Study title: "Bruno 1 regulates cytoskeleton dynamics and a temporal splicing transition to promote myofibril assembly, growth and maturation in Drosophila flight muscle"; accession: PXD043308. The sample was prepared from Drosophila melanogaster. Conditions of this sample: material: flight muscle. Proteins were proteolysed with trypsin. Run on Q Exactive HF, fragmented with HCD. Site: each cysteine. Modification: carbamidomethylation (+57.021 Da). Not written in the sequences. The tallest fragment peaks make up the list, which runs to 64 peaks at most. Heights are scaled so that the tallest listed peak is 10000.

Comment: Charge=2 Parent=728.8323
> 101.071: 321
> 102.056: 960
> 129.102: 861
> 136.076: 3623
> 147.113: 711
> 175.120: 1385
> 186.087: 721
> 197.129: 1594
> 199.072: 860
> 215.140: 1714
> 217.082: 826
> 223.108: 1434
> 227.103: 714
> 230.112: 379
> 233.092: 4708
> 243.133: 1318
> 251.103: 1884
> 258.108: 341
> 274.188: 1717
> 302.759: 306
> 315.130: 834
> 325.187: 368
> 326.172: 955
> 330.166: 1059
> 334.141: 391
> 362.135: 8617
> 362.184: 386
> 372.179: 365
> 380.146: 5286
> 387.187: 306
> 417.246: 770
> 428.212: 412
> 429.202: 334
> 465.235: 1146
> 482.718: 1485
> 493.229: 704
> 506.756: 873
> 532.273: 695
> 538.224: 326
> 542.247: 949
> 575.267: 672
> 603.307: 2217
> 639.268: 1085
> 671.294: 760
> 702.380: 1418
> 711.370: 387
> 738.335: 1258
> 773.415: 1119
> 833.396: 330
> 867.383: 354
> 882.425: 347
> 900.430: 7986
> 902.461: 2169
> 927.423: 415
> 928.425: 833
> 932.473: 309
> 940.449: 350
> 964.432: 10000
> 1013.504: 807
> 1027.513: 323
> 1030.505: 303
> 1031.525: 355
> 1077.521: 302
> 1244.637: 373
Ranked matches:
1) YSEIPEVTDEM[Oxidation]K	99%
PTMs: oxidation on M11
Calculated monoisotopic mass: 1455.6439 Da
Error: +4.2 ppm
Bonds covered: 8 of 11
Protein match: Hulk, isoform F (hlk, E1JGY6)
Location: 590-601
Taxon: Drosophila melanogaster
Neutral mass: 1455.650 Da
Order not shown by the fragments: Y1-S2, D9-M11
Explained peaks: Imm-E (102.056); y1-H2O (129.102); Imm-Y (136.076); y1 (147.113); int. SE-H2O (199.072); int. EI-CO (215.140); int. SE (217.082); a2 (223.108); int. PE (227.103); b2-H2O (233.092); int. EI (243.133); b2 (251.103); int. PEV (326.172); int. SEI (330.166); b3-H2O (362.135); b3 (380.146); a4 (465.235); y8++ (482.718); b4 (493.229); y4 (538.224); int. PEVTD (542.247); y5-CH4SO (575.267); y5 (639.268); int. PEVTDE (671.294); y6 (738.335); y7 (867.383); y8-CH4SO (900.430); y8 (964.432); y9 (1077.521)